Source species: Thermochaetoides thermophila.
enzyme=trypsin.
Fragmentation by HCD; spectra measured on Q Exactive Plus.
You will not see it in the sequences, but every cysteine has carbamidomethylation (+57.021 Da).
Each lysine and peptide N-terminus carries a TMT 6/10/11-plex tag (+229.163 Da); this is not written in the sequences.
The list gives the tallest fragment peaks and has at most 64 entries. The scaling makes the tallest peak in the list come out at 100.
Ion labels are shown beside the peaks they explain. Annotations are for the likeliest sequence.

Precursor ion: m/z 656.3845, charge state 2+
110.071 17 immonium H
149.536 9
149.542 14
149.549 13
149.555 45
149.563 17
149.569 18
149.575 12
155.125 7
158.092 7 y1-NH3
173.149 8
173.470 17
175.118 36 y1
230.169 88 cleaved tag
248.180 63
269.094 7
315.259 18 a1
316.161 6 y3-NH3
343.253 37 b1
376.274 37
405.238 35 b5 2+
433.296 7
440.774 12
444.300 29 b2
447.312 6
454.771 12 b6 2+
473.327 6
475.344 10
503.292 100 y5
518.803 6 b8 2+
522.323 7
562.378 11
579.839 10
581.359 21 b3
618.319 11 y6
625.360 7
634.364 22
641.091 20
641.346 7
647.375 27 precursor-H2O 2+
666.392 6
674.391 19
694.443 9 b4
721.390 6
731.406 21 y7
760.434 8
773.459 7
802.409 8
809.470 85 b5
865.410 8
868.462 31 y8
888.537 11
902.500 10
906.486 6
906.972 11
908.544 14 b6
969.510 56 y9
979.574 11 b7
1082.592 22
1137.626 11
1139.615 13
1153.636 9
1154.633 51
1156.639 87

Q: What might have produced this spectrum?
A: LTHLDVAGTR
Estimated confidence: 0.99

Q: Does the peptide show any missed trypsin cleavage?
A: No missed cleavages.